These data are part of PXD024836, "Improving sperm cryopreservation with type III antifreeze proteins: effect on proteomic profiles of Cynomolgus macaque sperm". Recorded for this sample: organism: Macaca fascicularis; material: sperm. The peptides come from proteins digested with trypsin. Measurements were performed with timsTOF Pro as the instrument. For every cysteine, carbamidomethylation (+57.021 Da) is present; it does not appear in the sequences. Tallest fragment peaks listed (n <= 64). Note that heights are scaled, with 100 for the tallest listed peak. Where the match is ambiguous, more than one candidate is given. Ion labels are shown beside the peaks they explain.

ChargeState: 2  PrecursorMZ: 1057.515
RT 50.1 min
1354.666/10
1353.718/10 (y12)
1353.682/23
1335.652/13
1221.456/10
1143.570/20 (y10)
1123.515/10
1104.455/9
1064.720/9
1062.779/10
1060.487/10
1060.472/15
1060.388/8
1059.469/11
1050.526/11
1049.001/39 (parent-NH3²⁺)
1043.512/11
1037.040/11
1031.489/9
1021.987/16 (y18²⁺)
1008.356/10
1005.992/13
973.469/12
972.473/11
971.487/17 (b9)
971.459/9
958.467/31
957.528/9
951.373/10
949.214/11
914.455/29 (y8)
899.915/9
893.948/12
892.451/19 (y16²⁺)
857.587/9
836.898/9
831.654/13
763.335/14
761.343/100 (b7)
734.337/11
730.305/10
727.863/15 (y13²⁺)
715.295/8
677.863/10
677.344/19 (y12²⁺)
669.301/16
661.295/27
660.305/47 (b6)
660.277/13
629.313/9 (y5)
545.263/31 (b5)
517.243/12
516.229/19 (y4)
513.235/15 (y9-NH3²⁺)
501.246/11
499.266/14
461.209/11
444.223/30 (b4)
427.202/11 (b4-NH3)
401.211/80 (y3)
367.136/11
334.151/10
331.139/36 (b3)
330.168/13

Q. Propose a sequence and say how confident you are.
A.
1. AQMITDTPITQEGVLDPER (99%)

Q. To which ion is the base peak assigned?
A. The peak at m/z 761.343 is b7: the first 7 residues (AQMITDT), charge 1+.

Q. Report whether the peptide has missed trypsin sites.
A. No.